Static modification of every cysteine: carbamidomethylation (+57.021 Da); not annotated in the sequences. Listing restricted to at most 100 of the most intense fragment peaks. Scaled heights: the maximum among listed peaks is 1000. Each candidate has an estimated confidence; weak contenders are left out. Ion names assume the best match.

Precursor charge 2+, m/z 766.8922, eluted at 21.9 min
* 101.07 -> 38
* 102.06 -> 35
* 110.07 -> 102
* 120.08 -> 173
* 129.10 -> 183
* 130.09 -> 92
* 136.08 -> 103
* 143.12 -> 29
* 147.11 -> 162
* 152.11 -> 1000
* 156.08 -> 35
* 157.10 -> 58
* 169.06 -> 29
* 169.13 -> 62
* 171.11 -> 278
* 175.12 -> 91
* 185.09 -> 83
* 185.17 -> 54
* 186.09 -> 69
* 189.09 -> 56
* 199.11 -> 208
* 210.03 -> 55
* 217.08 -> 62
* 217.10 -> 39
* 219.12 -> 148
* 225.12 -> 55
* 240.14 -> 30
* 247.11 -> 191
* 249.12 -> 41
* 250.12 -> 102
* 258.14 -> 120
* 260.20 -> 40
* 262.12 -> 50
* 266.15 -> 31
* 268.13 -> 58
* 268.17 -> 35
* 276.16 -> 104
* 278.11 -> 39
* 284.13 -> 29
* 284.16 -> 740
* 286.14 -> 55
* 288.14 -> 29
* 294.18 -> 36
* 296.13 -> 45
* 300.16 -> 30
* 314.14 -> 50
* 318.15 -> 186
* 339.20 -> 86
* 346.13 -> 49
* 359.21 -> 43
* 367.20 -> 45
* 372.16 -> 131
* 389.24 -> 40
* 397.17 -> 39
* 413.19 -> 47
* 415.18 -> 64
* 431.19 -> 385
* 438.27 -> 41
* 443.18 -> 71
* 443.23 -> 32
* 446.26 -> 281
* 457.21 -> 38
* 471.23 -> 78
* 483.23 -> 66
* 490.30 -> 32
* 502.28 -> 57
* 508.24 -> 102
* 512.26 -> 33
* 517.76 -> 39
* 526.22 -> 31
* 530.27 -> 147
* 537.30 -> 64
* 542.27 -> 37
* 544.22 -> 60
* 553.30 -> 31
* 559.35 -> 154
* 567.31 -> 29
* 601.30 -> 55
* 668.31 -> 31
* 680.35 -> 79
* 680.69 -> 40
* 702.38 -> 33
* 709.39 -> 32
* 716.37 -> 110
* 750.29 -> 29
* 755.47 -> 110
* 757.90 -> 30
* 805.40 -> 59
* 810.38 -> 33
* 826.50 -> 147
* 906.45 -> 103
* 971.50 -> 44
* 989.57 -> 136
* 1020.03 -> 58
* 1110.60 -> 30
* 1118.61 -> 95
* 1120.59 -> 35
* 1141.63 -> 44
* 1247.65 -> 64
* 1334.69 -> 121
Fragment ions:
- 147.11: y1
- 276.16: y2
- 389.24: y3
- 446.26: y4
- 559.35: y5
- 755.47: y6
- 826.50: y7
- 989.57: y8
- 1118.61: y9
- 1247.65: y10
- 1334.69: y11
- 716.37: y12++
- 199.11: b2
- 286.14: b3
- 415.18: b4
- 544.22: b5
- 129.10: y1-H2O
- 130.09: y1-NH3
- 268.13: b3-H2O
- 397.17: b4-H2O
- 526.22: b5-H2O
- 171.11: a2
- 258.14: a3
- 757.90: parent-H2O++
- 296.13: PSE-H2O internal
- 300.16: GIE internal
- 314.14: PSE internal
- 346.13: SEE internal
- 438.27: AK(+68.03)IG internal
- 443.18: PSEE internal
- 102.06: immonium E
- 136.08: immonium Y
Putative IDs:
* TPSEEYAK(+68.03)IGIEK, highly likely
Chemical formula: C69H109N15O24
Monoisotopic mass: 1531.7770 Da
Mass error: -4.7 ppm
Matched intensity: 34%
Protein: Glutamate--cysteine ligase (gshA, P0A6W9)
Protein positions: 269-281
Organism: Escherichia coli
Neutral mass: 1531.770 Da

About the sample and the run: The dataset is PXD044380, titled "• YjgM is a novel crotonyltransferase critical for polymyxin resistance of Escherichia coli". This one is from Escherichia coli. Experimental condition: material: whole-cell protein; genotype: wild type; extract: crotonyl-lysine peptide enrichment. Protein digestion was performed with trypsin. The peptide ions were fragmented by HCD; the mass spectrometer was Q Exactive.